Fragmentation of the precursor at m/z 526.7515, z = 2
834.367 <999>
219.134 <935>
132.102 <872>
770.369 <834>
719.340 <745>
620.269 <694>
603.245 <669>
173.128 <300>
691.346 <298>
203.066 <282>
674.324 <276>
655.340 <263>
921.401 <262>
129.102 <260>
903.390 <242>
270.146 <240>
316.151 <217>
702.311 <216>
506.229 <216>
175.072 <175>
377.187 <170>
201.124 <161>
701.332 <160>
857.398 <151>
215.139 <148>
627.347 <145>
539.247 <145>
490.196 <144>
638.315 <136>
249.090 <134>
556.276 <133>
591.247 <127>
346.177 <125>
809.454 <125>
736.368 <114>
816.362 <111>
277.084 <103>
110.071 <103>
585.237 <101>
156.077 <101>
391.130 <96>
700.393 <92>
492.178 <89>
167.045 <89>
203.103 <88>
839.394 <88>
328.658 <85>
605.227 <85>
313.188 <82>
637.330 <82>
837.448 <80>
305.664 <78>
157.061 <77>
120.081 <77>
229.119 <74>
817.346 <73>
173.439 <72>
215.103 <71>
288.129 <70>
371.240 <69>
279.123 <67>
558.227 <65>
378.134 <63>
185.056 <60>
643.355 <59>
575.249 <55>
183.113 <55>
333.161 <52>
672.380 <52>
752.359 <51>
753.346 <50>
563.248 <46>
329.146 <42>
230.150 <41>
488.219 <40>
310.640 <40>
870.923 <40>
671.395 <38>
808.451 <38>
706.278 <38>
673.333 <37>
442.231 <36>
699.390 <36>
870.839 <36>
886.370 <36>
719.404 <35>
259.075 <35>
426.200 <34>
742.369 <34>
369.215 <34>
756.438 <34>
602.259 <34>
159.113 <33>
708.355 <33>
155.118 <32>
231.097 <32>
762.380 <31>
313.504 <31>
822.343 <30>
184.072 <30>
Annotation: 132.102 -> y1 +L, 219.134 -> y2 +S, 230.150 -> b2 +KT, 377.187 -> b3 +M(+15.99), 506.229 -> b4 +E, 620.269 -> b5 +N, 310.640 -> b5++, 719.340 -> b6 +V, 834.367 -> b7 +D, 921.401 -> b8 +S, 201.124 -> y2-H2O, 316.151 -> y3-H2O, 313.188 -> b3-CH4SO, 442.231 -> b4-CH4SO, 488.219 -> b4-H2O, 556.276 -> b5-CH4SO, 602.259 -> b5-H2O, 603.245 -> b5-NH3, 655.340 -> b6-CH4SO, 701.332 -> b6-H2O, 702.311 -> b6-NH3, 770.369 -> b7-CH4SO, 816.362 -> b7-H2O, 817.346 -> b7-NH3, 857.398 -> b8-CH4SO, 903.390 -> b8-H2O, 691.346 -> a6, 175.072 -> int. DS-CO, 185.056 -> int. DS-H2O, 203.066 -> int. DS, 215.103 -> int. VD, 249.090 -> int. TM(+15.99), 259.075 -> int. M(+15.99)E-H2O, 277.084 -> int. M(+15.99)E, 329.146 -> int. NVD, 378.134 -> int. TM(+15.99)E, 391.130 -> int. M(+15.99)EN, 490.196 -> int. M(+15.99)ENV, 492.178 -> int. TM(+15.99)EN
Assignment: KTM(+15.99)ENVDSL [0.99]
Modifications: oxidation on M3
Calculated monoisotopic mass: 1051.4856 Da
Cleavages seen: 7 of 8
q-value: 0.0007
Protein's organism: Homo sapiens
Precursor neutral mass: 1051.488 Da
Residues the ladder does not order: K1-T2

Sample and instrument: Source organism: Homo sapiens. The experiment did not involve protease digestion of the sample. These spectra were measured on Orbitrap Fusion.